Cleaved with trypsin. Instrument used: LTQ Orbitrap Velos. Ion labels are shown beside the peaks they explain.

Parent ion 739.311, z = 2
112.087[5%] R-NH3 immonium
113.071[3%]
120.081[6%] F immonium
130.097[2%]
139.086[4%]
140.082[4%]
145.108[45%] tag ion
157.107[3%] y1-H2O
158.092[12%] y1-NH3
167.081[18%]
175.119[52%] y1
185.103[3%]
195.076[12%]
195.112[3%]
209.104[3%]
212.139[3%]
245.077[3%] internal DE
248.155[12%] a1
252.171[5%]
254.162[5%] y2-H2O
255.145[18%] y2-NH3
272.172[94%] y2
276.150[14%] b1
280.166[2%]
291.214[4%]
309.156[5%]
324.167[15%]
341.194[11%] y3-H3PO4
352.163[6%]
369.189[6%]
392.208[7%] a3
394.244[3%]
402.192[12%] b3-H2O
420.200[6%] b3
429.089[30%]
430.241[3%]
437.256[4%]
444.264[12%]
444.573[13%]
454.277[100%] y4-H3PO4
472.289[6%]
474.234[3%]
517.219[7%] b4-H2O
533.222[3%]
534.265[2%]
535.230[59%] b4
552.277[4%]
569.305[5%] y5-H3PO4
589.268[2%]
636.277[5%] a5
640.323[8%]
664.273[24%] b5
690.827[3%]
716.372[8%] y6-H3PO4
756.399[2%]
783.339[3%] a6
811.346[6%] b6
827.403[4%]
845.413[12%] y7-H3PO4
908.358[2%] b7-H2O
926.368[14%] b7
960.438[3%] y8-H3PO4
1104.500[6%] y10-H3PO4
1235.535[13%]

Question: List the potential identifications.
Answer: [iTRAQ4plex]-MGSDEFDIS[Phospho]PR
Assignment confidence: confident, 99%
Next best: none

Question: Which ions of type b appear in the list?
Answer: b1, b3, b4, b5, b6 and b7.

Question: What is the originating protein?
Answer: MAX gene-associated protein (MGA, Q8IWI9), residues 2533 to 2543.

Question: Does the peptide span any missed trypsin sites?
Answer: None present.

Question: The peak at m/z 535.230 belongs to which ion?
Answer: The identity of the m/z 535.230 peak is b4: the first 4 residues (MGSD), charge 1+.